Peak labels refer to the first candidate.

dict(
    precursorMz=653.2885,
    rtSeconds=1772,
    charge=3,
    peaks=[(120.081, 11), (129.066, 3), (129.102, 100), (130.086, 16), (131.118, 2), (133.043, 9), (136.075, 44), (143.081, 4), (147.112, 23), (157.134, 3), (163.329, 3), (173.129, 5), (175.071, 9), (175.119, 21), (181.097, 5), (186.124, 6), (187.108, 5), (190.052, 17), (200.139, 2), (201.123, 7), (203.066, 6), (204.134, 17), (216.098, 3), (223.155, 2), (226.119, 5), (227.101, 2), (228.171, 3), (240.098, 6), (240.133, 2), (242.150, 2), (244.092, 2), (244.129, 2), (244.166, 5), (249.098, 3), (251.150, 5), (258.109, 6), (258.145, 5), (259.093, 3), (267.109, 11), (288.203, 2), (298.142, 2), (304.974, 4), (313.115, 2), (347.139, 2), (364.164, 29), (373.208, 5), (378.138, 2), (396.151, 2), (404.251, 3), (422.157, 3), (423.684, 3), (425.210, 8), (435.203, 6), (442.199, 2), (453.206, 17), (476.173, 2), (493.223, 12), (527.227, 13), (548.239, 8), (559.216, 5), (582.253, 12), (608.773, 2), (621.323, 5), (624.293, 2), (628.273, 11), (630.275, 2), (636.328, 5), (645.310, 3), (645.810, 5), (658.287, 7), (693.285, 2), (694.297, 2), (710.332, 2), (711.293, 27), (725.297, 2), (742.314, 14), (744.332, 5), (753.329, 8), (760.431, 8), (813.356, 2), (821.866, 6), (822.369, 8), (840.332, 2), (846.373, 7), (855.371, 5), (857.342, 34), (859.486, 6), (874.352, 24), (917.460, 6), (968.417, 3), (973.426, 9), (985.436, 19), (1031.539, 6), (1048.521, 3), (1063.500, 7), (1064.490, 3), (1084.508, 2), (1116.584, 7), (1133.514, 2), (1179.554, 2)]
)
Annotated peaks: 129.102 = y1-H2O | 130.086 = y1-NH3 | 133.043 = imm C(cam) | 136.075 = imm Y | 147.112 = y1 | 173.129 = int(SL-CO) | 175.071 = a2 | 186.124 = y2-H2O | 187.108 = y2-NH3 | 201.123 = int(SL) | 203.066 = b2 | 204.134 = y2 | 216.098 = int(NT) | 223.155 = int(LH-CO) | 228.171 = int(VK) | 244.129 = int(KD) | 249.098 = int(HE-H2O) | 251.150 = int(LH) | 259.093 = int(EE) | 267.109 = int(HE) | 298.142 = b3-H2O | 347.139 = y3-NH3 | 364.164 = y3 | 378.138 = int(HEE-H2O) | 396.151 = int(HEE) | 422.157 = int(EEY) | 425.210 = a4 | 435.203 = b4-H2O | 453.206 = b4 | 493.223 = y8^2 | 527.227 = y4 | 548.239 = y13^3 | 559.216 = int(HEEY) | 582.253 = b5 | 608.773 = b10^2 | 624.293 = y10^2 | 628.273 = y5 | 693.285 = b6-H2O | 711.293 = b6 | 725.297 = y6-NH3 | 742.314 = y6 | 744.332 = y12-H2O^2 | 753.329 = y12^2 | 813.356 = y13-NH3^2 | 821.866 = y13^2 | 822.369 = y13^2+i | 857.342 = y7 | 874.352 = b7 | 968.417 = y8-NH3 | 973.426 = b8 | 985.436 = y8 | 1084.508 = y9
Candidates, best first:
- DSLHEEYVKDNTYC[+57.0215]GK (99%)
Modified residues: carbamidomethylation on C14
Intensity explained: 72%
Bond coverage: 14 of 15
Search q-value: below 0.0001
Taxon: Mus musculus
Neutral mass: 1956.844 Da

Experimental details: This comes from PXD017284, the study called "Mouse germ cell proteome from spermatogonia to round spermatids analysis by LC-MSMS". Sampled organism(s): Mus musculus. Sample details: material: male germ cells; time: round spermatids; fraction: fraction 1. Proteins were digested with trypsin. Tandem mass spectra were obtained on Q Exactive HF by means of HCD fragmentation.